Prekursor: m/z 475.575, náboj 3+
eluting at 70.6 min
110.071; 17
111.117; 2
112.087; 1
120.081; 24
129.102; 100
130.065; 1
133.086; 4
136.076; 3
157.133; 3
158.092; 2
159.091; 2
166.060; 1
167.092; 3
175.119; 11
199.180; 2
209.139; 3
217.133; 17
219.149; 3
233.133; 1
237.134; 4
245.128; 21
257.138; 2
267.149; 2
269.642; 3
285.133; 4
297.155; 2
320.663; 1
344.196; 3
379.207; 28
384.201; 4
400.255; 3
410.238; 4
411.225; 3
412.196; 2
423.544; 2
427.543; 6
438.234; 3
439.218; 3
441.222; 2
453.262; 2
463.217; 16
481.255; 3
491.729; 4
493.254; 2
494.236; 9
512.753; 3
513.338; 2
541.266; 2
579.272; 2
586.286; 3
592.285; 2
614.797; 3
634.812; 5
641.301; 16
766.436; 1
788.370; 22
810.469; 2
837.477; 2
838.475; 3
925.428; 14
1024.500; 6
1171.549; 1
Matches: no peptide assigned
Observed mass: 1423.703 Da

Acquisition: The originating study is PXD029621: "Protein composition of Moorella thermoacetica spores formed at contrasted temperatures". The biological source of the sample is Moorella thermoacetica ATCC 39073. Conditions of this sample: strain: ATCC 39073; material: spores; treatment: sporulation at 55 °C; medium: meat liver agar; extract: total spore protein extract. The proteins underwent trypsin digestion. Peptides were fragmented with HCD and the spectra were recorded on Exactive Plus.